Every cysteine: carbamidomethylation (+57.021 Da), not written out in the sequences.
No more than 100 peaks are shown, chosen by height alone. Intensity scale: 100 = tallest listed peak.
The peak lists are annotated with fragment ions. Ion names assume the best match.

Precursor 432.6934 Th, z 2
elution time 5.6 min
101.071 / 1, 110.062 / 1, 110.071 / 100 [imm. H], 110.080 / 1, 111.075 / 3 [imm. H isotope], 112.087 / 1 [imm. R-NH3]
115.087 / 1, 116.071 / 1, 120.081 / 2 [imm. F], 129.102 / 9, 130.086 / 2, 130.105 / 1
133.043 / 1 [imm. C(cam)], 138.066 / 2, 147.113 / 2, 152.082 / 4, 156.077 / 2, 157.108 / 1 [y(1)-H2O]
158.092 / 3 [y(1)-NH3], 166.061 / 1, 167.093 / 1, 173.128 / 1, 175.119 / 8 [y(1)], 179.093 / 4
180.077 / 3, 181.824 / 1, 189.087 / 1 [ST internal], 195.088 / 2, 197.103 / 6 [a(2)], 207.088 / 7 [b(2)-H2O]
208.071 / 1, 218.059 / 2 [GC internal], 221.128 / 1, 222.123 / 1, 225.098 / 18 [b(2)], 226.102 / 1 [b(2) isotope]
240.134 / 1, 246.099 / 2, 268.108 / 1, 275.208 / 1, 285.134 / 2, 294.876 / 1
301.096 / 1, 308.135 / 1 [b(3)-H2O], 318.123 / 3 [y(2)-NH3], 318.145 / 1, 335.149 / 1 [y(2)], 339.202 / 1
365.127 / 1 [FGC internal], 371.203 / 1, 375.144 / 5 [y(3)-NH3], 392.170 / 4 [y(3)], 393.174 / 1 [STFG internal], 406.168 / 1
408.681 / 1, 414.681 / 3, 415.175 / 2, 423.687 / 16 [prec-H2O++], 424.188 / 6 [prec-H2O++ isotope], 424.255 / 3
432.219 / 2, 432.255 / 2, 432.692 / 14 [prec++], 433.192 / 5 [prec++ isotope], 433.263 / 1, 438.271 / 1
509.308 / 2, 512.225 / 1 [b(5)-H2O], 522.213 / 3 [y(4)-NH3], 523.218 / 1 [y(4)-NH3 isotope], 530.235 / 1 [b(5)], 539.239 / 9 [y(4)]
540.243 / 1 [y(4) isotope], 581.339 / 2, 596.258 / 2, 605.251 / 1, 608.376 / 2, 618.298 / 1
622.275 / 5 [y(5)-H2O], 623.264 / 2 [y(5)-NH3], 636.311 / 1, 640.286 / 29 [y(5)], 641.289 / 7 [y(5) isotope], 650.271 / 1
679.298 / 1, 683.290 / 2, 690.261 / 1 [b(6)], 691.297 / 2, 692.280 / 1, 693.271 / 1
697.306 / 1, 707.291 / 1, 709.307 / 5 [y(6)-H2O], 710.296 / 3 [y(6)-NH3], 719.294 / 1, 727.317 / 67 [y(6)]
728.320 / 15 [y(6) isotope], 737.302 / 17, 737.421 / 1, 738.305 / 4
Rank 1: HSTFGCR (confidence 99%)
Chemical formula: C35H53N13O11S
Theoretical neutral mass: 863.3708 Da
Precursor error: +1.6 ppm
Explained intensity: 78%
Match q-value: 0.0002
From protein: Synemin (SYNM, O15061)
Location: 1220-1226
Order taken from the database: none

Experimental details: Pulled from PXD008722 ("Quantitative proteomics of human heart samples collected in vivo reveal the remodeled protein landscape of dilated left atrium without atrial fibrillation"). The sample was sourced from Homo sapiens. Sample details: material: right atrium biopsy; clinical group: mitral valve regurgitation; fraction: 7. The peptides come from proteins digested with trypsin. Acquisition details: instrument Q Exactive, fragmentation HCD.